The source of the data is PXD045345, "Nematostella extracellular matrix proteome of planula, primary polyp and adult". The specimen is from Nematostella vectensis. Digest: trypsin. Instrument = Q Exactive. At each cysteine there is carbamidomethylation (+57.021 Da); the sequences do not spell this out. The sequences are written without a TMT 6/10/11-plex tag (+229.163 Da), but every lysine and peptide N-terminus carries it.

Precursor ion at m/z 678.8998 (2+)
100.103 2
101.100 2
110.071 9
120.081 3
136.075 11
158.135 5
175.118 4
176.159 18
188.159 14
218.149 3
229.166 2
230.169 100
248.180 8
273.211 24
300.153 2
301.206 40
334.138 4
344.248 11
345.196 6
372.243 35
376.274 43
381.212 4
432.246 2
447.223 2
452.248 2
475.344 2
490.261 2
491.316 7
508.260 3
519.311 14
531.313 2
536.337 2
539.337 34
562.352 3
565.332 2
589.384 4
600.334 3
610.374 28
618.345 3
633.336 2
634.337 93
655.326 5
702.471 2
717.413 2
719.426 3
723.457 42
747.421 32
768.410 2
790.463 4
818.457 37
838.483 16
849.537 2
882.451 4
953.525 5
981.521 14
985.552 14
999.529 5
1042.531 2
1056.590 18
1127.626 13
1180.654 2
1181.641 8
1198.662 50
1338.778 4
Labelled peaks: 376.27 is y1 +K; 539.34 is y2 +Y; 610.37 is y3 +A; 723.46 is y4 +L; 634.34 is b3 +QFE; 747.42 is b4 +L; 818.46 is b5 +A; 981.52 is b6 +Y; 719.43 is a4; 790.46 is a5; 953.53 is a6; 120.08 is imm. F; 136.08 is imm. Y; 230.17 is cleaved tag
ID: QFELAYK (confidence 70%)
Observed mass: 1355.785 Da